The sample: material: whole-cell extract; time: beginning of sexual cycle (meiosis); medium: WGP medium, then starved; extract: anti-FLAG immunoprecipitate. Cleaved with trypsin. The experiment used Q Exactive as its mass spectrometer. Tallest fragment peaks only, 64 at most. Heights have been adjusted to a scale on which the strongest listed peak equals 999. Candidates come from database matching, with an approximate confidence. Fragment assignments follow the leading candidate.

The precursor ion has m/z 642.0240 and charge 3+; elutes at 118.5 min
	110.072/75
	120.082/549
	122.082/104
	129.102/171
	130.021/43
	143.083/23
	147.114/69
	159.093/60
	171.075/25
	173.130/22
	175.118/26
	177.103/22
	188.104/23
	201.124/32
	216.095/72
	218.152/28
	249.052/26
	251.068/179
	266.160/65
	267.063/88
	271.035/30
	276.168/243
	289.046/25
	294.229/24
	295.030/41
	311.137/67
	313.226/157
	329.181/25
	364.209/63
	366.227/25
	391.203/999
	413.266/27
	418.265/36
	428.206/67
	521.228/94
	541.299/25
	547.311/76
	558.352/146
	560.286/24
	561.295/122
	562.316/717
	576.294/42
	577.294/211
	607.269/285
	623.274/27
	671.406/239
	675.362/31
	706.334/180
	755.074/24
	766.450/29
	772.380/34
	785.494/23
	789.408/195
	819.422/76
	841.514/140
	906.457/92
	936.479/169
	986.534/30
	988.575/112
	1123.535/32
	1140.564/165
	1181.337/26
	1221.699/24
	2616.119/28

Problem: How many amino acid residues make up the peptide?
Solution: Peptide length = 17 residues.

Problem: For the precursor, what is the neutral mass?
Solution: 1923.050 Da, i.e. (m/z − 1.00728) × 3.

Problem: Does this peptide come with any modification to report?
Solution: No.

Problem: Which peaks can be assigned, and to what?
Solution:
y1 147.114
y2 218.152
y4 418.265
y5 547.311
y6 675.362
y7 789.408
y8 936.479
y10 1140.564
b6 671.406
b8 841.514
b9 988.575
y1-18 129.102
y2-17 201.124
y6-18^2+ 329.181
y7-17 772.380
y10-17 1123.535
b5-17 541.299
imm(F) 120.082

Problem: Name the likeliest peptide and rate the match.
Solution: KSITQLLGFFNQESLAK
Certainty: 99%
Another precursor seems to contribute: NTLHKPVVNIDKLWSLVTDDTR [z=4] - y1 175.118, y2 276.168, y5 607.269, y6 706.334, y7 819.422, y8 906.457